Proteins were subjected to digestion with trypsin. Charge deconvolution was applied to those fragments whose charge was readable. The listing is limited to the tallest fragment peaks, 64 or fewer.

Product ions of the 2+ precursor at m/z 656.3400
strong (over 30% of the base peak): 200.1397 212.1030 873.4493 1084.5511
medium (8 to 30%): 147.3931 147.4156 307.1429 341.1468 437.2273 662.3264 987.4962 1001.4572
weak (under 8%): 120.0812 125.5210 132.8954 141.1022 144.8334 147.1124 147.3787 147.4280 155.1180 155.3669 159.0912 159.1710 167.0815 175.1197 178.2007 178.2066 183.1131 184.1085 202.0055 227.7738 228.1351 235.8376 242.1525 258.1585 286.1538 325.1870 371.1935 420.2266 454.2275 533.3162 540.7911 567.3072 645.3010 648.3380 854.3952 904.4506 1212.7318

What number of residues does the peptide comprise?
It contains 11 residues.

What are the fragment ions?
147.1124,y1 +K
307.1429,y2 +C[Carbamidomethyl]
420.2266,y3 +L
533.3162,y4 +L
648.3380,y5 +D
873.4493,y7 +PQ
437.2273,y7++
987.4962,y8 +N
1084.5511,y9 +P
228.1351,b2 +NL
325.1870,b3 +P
200.1397,a2
184.1085,PN-CO internal
212.1030,PN internal
341.1468,PQD internal
454.2275,PQDL internal

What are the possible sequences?
NLPNPQDLLC[Carbamidomethyl]K
Match confidence: confident, 99%

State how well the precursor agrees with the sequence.
m/z calculated: 656.3399. Resulting error: +0.1 ppm.

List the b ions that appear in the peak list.
b2 and b3.

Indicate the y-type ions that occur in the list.
y1, y2, y3, y4, y5, y7, y8 and y9.

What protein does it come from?
Programmed cell death protein 2 (LOC113495119, A0A7E5VML1, Trichoplusia ni), residues 40 to 50.